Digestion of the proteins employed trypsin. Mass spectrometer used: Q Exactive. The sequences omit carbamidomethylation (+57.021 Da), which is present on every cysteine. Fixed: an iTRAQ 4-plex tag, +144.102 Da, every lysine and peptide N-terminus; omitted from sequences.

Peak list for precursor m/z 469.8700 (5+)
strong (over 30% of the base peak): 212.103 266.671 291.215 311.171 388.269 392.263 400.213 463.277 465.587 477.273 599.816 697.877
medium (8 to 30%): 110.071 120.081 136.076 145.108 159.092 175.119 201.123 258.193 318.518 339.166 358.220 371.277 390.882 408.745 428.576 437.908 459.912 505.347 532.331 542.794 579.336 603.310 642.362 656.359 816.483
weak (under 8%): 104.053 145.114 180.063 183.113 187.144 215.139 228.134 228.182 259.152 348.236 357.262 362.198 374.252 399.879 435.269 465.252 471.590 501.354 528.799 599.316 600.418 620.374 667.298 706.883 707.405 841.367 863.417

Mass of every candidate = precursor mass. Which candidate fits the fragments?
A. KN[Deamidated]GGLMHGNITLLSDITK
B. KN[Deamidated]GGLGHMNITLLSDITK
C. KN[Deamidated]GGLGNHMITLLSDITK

Which one? B, KN[Deamidated]GGLGHMNITLLSDITK. Matched b and y ions: 15 for A, 19 for B and 15 for C.

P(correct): 99%
Matched peaks:
104.053 → imm M
110.071 → imm H
145.108 → tag ion
183.113 → LS-18 internal
187.144 → IT-28 internal
201.123 → LS internal
215.139 → IT internal
228.134 → NI internal
266.671 → b2^2+
291.215 → y1
318.518 → b7^3+
362.198 → b8^3+
374.252 → y2-18
392.263 → y2
400.213 → b9^3+
408.745 → b6^2+
437.908 → b10^3+
471.590 → b11^3+
477.273 → b7^2+
505.347 → y3
532.331 → b2
542.794 → b8^2+
599.816 → b9^2+
620.374 → y4
656.359 → b10^2+
697.877 → b11-18^2+
706.883 → b11^2+
707.405 → y5
816.483 → b6